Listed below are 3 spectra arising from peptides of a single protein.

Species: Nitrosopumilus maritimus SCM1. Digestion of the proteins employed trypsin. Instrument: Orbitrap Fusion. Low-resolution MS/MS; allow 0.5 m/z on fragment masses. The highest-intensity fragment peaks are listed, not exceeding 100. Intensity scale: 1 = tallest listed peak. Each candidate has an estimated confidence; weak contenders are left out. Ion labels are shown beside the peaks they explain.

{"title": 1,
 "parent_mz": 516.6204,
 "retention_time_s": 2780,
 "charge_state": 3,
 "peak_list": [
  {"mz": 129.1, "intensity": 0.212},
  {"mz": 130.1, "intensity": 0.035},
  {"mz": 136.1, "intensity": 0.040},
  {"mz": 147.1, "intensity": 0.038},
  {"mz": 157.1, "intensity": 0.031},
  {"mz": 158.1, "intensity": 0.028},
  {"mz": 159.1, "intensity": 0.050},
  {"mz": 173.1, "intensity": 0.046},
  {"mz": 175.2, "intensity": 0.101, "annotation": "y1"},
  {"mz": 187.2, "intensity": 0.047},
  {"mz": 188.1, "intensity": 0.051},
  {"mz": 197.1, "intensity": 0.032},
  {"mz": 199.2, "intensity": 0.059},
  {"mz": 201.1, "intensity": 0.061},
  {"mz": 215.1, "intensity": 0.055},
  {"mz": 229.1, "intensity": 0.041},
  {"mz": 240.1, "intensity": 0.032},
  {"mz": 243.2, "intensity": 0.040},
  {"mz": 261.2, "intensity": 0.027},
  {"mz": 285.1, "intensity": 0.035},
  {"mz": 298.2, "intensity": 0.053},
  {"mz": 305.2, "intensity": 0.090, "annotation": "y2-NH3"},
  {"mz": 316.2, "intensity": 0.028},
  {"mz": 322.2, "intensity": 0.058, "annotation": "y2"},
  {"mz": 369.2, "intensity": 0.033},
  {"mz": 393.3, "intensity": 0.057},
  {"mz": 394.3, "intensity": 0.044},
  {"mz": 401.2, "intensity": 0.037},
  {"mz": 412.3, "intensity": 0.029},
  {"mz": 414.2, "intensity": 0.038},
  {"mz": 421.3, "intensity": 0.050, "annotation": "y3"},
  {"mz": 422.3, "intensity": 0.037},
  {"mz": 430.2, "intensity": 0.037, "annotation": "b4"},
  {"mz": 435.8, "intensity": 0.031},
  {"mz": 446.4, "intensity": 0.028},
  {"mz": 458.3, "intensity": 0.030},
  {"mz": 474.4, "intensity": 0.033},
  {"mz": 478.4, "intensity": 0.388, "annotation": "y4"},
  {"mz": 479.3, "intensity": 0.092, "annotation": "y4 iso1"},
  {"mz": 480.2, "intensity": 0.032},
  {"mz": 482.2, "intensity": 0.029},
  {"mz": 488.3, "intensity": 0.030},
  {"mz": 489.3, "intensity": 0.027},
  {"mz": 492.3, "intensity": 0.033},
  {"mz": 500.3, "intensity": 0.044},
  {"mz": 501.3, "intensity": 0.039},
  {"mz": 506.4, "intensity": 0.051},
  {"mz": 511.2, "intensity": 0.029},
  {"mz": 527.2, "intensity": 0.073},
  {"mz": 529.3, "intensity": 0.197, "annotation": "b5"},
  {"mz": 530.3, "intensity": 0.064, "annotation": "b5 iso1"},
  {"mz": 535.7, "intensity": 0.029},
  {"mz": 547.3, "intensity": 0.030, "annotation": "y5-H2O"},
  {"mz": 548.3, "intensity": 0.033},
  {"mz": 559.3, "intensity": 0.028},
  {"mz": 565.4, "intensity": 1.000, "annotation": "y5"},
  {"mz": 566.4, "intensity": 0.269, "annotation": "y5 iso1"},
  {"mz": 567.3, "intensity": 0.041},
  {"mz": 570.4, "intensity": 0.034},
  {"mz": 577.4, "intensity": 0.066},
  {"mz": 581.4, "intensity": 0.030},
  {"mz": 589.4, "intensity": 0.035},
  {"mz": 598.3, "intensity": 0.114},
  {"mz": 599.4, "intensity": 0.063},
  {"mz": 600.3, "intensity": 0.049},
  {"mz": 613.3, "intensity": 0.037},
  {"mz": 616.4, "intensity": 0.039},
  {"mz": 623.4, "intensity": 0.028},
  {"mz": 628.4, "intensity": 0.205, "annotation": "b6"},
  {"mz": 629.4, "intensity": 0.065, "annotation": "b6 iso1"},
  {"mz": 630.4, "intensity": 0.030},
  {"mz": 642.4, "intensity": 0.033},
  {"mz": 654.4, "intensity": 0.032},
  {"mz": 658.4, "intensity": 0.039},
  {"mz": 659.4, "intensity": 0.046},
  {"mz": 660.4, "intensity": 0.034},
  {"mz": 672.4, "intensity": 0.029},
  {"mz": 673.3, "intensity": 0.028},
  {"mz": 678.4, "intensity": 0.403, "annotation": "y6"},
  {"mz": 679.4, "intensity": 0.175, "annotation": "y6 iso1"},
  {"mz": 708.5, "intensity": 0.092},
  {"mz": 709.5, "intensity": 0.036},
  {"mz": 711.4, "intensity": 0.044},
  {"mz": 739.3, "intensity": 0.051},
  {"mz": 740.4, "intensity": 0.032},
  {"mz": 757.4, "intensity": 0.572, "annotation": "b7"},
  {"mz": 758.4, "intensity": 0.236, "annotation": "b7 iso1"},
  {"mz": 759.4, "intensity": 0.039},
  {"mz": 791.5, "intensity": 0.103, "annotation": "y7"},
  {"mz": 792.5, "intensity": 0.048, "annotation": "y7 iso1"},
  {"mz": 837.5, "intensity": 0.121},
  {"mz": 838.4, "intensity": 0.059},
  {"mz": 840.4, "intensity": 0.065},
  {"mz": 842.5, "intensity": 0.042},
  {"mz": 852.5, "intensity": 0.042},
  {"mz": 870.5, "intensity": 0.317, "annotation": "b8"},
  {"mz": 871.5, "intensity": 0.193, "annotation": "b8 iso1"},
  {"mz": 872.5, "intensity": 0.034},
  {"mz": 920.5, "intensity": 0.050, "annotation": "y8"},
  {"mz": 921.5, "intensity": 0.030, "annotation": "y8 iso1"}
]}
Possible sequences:
1. KEGDVVEIISGVFR [confident]

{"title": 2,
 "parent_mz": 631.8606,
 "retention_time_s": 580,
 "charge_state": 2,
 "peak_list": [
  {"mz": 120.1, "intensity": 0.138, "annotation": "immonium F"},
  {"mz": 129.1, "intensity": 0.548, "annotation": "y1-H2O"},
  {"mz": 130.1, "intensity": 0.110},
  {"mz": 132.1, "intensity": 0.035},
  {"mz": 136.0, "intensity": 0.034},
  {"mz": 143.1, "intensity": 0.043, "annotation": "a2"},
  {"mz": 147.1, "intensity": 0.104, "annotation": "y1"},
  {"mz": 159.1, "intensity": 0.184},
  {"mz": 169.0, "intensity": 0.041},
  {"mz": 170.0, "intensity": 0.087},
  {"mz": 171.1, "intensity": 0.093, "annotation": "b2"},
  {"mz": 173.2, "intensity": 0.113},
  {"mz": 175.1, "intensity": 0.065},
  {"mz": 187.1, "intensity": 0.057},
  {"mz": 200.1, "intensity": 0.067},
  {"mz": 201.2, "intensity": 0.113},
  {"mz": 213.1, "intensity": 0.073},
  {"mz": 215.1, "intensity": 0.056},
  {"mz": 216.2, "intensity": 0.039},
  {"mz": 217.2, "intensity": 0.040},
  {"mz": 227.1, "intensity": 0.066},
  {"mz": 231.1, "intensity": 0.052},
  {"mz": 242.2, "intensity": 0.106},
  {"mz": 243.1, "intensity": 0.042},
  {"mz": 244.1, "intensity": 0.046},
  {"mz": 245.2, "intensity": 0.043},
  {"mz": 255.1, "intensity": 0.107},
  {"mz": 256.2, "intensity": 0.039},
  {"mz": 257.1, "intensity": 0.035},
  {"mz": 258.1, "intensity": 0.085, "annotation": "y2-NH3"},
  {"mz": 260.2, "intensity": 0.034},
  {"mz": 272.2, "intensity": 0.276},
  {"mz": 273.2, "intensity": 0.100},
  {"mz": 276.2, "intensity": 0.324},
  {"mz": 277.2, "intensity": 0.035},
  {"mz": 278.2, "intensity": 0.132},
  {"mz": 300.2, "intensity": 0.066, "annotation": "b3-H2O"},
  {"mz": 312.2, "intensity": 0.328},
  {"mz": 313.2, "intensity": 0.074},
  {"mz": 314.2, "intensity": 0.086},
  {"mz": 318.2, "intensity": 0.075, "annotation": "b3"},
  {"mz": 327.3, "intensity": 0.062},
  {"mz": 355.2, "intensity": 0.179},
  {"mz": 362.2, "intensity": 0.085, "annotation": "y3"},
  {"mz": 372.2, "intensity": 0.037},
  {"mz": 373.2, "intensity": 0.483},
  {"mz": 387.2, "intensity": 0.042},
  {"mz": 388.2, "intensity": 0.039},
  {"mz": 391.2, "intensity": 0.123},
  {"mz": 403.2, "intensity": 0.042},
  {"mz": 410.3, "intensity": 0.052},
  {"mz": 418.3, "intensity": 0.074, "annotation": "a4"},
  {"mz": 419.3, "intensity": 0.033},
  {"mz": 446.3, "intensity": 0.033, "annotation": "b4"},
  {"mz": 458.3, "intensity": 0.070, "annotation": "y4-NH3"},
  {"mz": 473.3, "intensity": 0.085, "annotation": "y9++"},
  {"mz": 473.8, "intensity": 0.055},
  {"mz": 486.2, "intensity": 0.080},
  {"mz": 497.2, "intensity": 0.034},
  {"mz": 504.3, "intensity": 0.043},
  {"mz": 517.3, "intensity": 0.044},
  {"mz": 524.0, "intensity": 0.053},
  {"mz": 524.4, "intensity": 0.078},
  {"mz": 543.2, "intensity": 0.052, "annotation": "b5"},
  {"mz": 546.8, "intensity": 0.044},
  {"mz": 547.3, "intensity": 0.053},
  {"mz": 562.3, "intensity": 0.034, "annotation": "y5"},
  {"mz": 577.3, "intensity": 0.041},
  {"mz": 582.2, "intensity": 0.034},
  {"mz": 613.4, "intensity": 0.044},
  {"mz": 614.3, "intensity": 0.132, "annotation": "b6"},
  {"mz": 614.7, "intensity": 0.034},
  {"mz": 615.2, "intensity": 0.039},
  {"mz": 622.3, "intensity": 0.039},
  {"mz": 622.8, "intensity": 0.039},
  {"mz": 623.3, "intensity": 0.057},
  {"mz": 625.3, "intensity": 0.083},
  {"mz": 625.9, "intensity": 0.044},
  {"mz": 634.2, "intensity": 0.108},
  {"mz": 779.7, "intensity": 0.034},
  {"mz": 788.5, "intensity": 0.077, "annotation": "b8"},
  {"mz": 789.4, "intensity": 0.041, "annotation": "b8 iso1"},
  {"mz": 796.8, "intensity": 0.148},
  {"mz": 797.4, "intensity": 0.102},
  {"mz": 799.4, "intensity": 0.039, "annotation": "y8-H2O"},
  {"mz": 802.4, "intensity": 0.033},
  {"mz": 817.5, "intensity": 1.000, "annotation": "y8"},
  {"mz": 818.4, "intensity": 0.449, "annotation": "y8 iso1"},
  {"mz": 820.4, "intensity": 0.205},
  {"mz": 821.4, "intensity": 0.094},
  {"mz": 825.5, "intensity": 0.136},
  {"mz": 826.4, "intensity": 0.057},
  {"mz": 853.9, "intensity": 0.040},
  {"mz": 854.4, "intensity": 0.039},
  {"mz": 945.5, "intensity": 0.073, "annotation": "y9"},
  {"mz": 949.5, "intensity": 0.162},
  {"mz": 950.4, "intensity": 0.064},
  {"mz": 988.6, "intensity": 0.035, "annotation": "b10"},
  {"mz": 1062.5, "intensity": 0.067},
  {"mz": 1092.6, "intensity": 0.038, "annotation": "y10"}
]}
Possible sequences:
1. VAFKPASSISQK [confident]

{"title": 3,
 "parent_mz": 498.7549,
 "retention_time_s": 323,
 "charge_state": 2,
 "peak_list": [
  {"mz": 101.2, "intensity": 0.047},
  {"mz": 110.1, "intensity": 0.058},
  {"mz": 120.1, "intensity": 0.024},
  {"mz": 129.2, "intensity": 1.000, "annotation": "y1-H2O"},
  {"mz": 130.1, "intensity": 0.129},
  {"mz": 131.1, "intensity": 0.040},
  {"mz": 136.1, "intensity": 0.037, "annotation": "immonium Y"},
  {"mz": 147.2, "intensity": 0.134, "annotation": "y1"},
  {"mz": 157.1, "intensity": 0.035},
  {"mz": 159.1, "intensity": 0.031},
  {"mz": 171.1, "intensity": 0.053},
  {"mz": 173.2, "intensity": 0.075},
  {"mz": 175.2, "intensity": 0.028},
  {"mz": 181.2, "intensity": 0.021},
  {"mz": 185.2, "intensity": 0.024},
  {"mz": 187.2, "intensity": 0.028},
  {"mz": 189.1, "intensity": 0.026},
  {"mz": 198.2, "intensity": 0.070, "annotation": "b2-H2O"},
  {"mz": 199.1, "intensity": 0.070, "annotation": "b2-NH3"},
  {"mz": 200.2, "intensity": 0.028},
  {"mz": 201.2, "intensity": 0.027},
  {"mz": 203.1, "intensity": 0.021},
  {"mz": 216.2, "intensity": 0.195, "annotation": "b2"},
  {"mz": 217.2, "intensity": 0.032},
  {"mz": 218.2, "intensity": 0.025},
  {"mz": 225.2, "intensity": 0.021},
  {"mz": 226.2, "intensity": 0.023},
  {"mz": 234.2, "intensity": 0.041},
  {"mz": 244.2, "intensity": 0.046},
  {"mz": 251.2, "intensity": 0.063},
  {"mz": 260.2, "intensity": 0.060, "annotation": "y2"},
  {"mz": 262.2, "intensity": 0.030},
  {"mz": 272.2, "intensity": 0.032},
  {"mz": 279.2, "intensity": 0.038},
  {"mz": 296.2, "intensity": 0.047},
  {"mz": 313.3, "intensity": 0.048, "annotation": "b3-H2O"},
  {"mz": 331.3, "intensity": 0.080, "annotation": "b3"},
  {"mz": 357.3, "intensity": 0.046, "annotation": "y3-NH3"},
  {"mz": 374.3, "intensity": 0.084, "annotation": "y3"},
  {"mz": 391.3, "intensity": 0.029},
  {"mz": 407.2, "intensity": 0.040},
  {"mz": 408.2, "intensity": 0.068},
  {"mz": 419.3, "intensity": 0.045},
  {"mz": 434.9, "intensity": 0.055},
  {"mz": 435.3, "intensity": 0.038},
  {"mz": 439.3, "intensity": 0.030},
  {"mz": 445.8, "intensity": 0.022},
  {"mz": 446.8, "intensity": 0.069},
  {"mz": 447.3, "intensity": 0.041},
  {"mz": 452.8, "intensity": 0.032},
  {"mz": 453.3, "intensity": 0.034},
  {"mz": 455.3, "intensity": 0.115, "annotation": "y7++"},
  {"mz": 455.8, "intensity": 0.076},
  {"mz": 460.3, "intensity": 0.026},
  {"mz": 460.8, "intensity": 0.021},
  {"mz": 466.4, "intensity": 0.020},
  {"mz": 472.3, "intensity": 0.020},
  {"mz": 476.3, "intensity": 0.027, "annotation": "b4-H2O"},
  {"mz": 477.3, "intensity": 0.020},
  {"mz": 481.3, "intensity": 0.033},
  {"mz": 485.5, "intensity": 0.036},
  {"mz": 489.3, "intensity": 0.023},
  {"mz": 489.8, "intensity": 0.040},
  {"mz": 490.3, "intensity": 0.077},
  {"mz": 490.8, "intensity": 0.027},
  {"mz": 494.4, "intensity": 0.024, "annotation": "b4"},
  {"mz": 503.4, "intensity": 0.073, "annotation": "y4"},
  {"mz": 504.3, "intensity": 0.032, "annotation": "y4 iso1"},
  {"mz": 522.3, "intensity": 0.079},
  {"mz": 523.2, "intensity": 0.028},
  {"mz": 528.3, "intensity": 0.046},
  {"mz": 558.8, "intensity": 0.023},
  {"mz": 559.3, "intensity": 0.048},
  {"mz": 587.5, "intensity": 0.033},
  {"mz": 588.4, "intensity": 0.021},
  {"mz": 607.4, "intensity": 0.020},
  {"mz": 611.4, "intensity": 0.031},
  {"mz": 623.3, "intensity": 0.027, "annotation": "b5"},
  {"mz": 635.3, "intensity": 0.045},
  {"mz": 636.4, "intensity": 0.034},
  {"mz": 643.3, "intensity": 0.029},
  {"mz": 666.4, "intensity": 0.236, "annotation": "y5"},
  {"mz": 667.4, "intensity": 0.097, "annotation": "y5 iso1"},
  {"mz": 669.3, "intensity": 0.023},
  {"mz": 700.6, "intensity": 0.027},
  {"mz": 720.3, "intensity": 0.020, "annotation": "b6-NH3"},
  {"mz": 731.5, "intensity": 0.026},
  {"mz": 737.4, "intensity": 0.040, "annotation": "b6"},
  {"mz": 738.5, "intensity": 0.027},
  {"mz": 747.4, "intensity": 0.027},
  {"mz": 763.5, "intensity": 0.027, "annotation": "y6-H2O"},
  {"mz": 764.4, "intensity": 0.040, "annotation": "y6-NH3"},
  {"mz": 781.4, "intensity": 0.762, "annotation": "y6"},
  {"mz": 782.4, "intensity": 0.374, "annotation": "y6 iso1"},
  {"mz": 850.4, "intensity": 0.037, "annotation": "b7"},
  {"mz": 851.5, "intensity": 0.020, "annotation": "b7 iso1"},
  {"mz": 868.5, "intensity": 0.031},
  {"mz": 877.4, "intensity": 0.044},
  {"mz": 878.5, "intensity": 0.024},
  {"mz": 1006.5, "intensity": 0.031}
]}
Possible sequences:
1. SKDYENLK [confident]

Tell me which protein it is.
Chorismate synthase (aroC, A9A230).

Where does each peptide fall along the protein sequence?
KEGDVVEIISGVFR (61-74), SKDYENLK (93-100), VAFKPASSISQK (300-311).

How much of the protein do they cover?
The covered part amounts to 34 of 365 residues (9%).